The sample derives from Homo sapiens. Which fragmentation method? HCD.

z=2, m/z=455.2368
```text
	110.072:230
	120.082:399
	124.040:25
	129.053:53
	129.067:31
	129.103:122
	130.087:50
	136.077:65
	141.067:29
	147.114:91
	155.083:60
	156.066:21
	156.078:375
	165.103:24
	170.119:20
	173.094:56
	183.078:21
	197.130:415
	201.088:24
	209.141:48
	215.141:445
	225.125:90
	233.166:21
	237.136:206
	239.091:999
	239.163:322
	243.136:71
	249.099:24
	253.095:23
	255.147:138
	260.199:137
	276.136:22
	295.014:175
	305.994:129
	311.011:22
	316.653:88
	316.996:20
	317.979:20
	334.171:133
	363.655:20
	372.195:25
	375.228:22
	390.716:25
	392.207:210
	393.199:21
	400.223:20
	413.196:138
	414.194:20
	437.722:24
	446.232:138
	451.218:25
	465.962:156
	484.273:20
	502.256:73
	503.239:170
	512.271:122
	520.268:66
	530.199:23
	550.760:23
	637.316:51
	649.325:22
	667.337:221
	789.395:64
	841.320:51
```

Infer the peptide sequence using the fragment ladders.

The 2+ precursor at m/z 455.2368 corresponds to a neutral mass of 908.459 Da.

Stepping through the y ions from the C-terminus, beginning from water plus a proton (19.018):
y1 156.078: +137.060 = H
y2 255.147: +99.069 = V
y3 392.207: +137.060 = H
y4 520.268: +128.061 = Q
y5 667.337: +147.069 = F
The whole peptide (MH+) lies 242.13 above the last y ion, matching a mass that would fit E + L/I, or K + N

Sequence with mass gaps: (242.13 Da)FQHVH.

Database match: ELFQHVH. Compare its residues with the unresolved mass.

242.13: EL, 242.127 by calculation
Total: 908.450 Da calculated, 908.459 Da from the precursor.

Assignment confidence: high
Fragment annotation: 110.072 (imm. H), 120.082 (imm. F), 156.078 (y1+), 215.141 (a2+), 225.125 (b2-H2O+), 237.136 (y2-H2O+), 243.136 (b2+), 255.147 (y2+), 334.171 (y5++), 372.195 (b3-H2O+), 390.716 (y6++), 392.207 (y3+), 413.196 (int(FQH)), 446.232 (parent-H2O++), 502.256 (y4-H2O+), 503.239 (y4-NH3+), 520.268 (y4+), 637.316 (b5-H2O+), 667.337 (y5+)